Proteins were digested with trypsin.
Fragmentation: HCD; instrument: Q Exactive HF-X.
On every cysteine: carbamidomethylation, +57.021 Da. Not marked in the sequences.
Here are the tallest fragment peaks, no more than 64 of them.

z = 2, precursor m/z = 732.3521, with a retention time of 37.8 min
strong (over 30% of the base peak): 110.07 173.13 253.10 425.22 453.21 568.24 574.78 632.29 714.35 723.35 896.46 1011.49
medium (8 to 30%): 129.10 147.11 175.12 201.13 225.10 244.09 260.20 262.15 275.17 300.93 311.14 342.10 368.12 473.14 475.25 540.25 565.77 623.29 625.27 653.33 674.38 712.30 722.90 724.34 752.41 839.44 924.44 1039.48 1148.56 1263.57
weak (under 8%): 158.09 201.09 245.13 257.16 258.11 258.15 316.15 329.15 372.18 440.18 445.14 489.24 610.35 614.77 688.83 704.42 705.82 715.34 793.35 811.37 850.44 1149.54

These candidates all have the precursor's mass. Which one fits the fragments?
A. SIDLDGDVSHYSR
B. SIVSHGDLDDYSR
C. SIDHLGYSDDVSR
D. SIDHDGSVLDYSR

D (SIDHDGSVLDYSR). Matched ions (b and y): 11 for A, 10 for B, 11 for C and 22 for D.

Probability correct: 0.99
Interpreted peaks:
m/z 110.07: imm H
m/z 158.09: y1-NH3
m/z 173.13: a2
m/z 175.12: y1
m/z 201.13: b2
m/z 225.10: int(DH-CO)
m/z 245.13: y2-NH3
m/z 253.10: int(DH)
m/z 262.15: y2
m/z 316.15: b3
m/z 368.12: int(DHD)
m/z 425.22: y3
m/z 453.21: b4
m/z 540.25: y4
m/z 565.77: y10-H2O^2+
m/z 568.24: b5
m/z 574.78: y10^2+
m/z 623.29: y11-H2O^2+
m/z 625.27: b6
m/z 632.29: y11^2+
m/z 653.33: y5
m/z 688.83: y12^2+
m/z 712.30: b7
m/z 723.35: precursor-H2O^2+
m/z 752.41: y6
m/z 793.35: b8-H2O
m/z 811.37: b8
m/z 839.44: y7
m/z 896.46: y8
m/z 1011.49: y9
m/z 1039.48: b10
m/z 1148.56: y10
m/z 1263.57: y11